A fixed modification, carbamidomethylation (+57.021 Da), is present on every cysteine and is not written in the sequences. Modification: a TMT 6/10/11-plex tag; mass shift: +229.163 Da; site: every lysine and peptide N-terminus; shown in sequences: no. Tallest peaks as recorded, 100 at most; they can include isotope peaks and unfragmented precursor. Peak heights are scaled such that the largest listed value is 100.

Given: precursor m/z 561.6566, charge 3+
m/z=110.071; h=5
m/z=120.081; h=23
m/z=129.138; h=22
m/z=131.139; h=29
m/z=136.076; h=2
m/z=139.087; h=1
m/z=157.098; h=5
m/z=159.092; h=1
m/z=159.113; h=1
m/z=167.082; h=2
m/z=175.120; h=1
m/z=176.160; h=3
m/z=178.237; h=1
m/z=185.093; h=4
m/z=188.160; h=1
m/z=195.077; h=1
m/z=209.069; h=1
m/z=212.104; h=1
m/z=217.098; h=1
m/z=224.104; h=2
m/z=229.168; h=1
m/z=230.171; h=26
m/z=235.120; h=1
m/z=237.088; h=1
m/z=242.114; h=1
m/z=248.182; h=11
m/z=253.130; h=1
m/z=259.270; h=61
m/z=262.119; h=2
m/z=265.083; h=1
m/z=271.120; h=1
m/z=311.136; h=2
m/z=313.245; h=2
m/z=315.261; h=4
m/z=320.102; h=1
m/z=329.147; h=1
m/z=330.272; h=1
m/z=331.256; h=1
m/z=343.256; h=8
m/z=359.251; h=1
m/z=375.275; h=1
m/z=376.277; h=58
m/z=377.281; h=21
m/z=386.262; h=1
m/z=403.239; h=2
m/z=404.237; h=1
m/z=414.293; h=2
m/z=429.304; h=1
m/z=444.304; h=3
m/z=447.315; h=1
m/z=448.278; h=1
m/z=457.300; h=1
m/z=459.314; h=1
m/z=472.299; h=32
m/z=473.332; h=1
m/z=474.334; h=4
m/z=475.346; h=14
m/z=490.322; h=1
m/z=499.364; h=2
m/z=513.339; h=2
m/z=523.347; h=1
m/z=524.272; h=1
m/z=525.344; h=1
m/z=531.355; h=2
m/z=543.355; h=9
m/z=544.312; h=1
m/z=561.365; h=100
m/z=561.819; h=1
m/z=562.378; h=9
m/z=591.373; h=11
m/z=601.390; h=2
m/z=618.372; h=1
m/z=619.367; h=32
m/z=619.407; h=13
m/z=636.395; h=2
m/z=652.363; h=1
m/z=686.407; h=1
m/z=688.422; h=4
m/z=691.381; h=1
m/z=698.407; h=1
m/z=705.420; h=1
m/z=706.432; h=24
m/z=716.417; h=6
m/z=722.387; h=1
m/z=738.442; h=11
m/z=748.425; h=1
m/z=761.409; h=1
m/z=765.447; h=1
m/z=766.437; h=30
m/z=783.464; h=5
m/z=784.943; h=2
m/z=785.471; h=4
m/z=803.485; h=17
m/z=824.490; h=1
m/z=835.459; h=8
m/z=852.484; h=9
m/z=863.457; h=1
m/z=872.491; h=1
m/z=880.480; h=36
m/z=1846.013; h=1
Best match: LEFFNPSGSVK (confidence 0.99)
Mods: only the fixed ones
Molecular formula: C73[13C]8H125N15[15N]2O21
Calculated mass: 1681.9445 Da
Matched intensity: 60%
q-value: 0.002
Neutral mass: 1681.948 Da
Stretches of unproven order: S7-S9
What each peak is:
- imm. F, 120.081
- tag reporter, 129.138
- tag reporter, 131.139
- internal PS-CO, 157.098
- internal PS-H2O, 167.082
- internal PS, 185.093
- internal NP, 212.104
- internal PSG-H2O, 224.104
- whole tag, 230.171
- internal PSG, 242.114
- internal FN, 262.119
- a1, 315.261
- internal PSGS, 329.147
- b1, 343.256
- y1-NH3, 359.251
- y1, 376.277
- y1 13C, 377.281
- a2, 444.304
- b2, 472.299
- y2, 475.346
- a3, 591.373
- y4-H2O, 601.390
- b3, 619.367
- y5-H2O, 688.422
- y5, 706.432
- a4, 738.442
- b4-H2O, 748.425
- b4, 766.437
- y6-H2O, 785.471
- y6, 803.485
- a5, 852.484
- b5-NH3, 863.457
- b5, 880.480

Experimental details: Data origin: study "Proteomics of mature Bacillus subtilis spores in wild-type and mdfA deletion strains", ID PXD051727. Organism(s): Bacillus subtilis PY79. Sample conditions: strain: PY79; material: mature spores; extract: high pH reversed-phase peptide fraction; fraction: 7. Proteins were digested with trypsin. MS instrument: Orbitrap Fusion.